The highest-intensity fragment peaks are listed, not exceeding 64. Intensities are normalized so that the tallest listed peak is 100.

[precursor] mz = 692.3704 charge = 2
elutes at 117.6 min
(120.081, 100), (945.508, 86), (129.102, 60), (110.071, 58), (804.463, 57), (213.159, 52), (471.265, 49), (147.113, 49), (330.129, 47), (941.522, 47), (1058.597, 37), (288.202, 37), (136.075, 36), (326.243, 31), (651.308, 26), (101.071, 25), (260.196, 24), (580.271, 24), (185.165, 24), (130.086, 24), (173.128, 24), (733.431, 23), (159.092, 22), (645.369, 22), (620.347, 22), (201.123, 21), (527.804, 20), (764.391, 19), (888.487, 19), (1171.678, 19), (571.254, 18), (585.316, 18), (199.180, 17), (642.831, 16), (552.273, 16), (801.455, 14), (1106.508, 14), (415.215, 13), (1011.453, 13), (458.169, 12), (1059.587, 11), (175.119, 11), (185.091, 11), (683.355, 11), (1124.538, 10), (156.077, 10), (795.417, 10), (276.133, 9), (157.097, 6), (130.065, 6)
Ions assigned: y1 +K at 147.11, y2 +L at 260.20, y5 +C[+57.0215]SL at 620.35, y6 +I at 733.43, y7 +A at 804.46, y8 +H at 941.52, y8++ at 471.27, y9++ +I at 527.80, y10++ +D at 585.32, y11++ +D at 642.83, b3 +VDD at 330.13, b5 +IH at 580.27, b6 +A at 651.31, b7 +I at 764.39, b9 +C[+57.0215]S at 1011.45, b10 +L at 1124.54, y1-H2O at 129.10, y1-NH3 at 130.09, a5 at 552.27, int. SL-CO at 173.13, int. SL at 201.12, immonium H at 110.07
Call: VDDIHAIC[+57.0215]SLLK (prob. 99%)
Chemical formula: C60H102N16O19S
Theoretical neutral mass: 1382.7228 Da
Error: +2.5 ppm
Explained intensity: 49%
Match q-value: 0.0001

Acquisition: The sample originates from Homo sapiens. Sample conditions: strain: MiaPaCa-2; material: cell lysate immunoprecipitate; genotype: Flag-NUPR1 overexpression; treatment: control (complete DMEM); time: 24 h; extract: anti-Flag immunoprecipitation. The proteins underwent trypsin digestion. Instrument = Q Exactive Plus; fragmentation = HCD.